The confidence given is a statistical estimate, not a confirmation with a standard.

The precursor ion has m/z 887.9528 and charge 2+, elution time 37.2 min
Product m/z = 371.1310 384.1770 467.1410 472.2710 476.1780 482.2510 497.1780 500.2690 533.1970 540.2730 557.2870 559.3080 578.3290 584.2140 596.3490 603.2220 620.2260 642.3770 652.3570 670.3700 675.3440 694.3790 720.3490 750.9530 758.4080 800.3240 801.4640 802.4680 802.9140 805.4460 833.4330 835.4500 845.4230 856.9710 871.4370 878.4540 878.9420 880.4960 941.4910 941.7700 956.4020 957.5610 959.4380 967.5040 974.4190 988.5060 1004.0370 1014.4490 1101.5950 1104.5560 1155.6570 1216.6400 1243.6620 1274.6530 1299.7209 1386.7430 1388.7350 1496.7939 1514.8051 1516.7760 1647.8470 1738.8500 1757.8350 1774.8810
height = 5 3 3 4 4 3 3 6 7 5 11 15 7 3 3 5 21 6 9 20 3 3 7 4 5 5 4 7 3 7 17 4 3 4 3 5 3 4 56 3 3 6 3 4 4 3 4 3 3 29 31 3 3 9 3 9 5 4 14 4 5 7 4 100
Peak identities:
| m/z | ion |
|---|---|
| 801.46 | y7 |
| 957.56 | y9 +GV |
| 1155.66 | y11 +PT |
| 578.33 | y11^2 |
| 1299.72 | y13 +GS |
| 1386.74 | y14 +S |
| 1514.81 | y15 +Q |
| 476.18 | b4 |
| 533.20 | b5 +G |
| 620.23 | b6 +S |
| 974.42 | b10 |
| 670.37 | y6-H2O |
| 1496.79 | y15-H2O |
| 371.13 | b3-H2O |
| 800.32 | b8-H2O |
| 956.40 | b10-H2O |
| 878.94 | precursor-H2O^2 |
| 1774.88 | precursor |
Peptide candidates:
1. EMQSGSPTGVLEAVLEK (prob. 90%)
Precursor error: +5.2 ppm
Explained intensity: 45%
Cleavages seen: 7 of 16
Source protein: 5-aminolevulinate synthase (PDIGIT_LOCUS6496, A0A9W4XUL4)
Position in protein: 587-603
Species: Periconia digitata
Neutral mass: 1773.891 Da
Order taken from the database: E1-M2, P7-T8, G9-V10, L11-K17

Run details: The sample material stems from Periconia digitata. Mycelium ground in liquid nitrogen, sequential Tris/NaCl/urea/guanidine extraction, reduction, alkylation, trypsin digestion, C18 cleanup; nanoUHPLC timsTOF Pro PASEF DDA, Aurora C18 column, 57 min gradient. Peptides were generated by digestion with trypsin. Data acquired on timsTOF Pro.